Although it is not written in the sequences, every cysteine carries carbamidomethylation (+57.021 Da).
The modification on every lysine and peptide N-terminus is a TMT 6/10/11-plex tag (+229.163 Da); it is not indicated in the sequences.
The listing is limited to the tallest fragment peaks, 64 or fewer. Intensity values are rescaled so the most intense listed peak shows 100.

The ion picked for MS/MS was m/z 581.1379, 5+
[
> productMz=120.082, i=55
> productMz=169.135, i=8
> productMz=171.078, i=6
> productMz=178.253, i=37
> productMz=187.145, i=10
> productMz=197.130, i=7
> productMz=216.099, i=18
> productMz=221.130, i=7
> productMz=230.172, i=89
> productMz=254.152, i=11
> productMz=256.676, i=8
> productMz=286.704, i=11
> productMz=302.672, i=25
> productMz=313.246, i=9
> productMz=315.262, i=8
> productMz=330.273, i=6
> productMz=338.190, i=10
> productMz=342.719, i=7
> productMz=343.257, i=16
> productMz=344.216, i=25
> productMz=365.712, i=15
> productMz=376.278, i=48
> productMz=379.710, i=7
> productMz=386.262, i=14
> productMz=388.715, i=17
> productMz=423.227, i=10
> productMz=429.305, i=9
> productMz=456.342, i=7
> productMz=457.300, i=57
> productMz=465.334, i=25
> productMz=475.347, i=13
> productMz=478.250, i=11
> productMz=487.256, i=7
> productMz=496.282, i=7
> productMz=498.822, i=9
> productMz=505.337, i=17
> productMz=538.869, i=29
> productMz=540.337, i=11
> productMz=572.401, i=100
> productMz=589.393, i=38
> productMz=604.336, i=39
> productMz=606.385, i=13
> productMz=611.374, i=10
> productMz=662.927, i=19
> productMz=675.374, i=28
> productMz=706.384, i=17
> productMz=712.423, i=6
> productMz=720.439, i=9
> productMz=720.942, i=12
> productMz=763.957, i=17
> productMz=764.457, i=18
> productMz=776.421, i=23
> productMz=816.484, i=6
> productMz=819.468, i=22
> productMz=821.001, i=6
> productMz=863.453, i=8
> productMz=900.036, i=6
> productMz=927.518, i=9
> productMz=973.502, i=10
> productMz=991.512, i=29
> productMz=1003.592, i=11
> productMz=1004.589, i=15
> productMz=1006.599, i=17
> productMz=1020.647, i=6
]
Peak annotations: {"y1": 376.278, "y2": 475.347, "y3": 572.401, "y3^2": 286.704, "y4^2": 465.334, "y5^2": 538.869, "y6^2": 589.393, "y7^2": 662.927, "y8^2": 720.439, "y9^2": 763.957, "b1": 344.216, "b2": 457.300, "b3": 604.336, "b4": 675.374, "b5": 776.421, "b6": 863.453, "b7": 991.512, "b3-CH4SO": 540.337, "b4-CH4SO": 611.374, "b5-CH4SO": 712.423, "b7-CH4SO": 927.518, "b7-H2O": 973.502, "a2": 429.305, "internal PV-CO": 169.135, "internal PV": 197.130, "internal SQ": 216.099, "internal FK": 505.337, "internal TFK": 606.385, "immonium F": 120.082, "intact tag": 230.172, "y8^2 isotope": 720.942, "y9^2 isotope": 764.457}
Peptide: NLM(ox)ATSQIGTLSDFTFKPVK (99%)
Modified residues: oxidation on M3; Chemical formula: C123[13C]12H220N27[15N]3O37S; Theoretical neutral mass: 2900.6290 Da; Matched intensity: 69%; Bonds covered: 16 of 19; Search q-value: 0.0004; Source protein: Putative cell wall binding repeat 2-containing protein (Dhaf_4483, B8FWI6); Protein's organism: Desulfitobacterium hafniense; Measured neutral mass: 2900.653 Da

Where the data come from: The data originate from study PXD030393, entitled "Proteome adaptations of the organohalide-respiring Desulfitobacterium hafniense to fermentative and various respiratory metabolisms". Species: Desulfitobacterium hafniense DCB-2. Digestion protease: trypsin. Acquisition details: instrument Orbitrap Fusion Lumos, fragmentation HCD.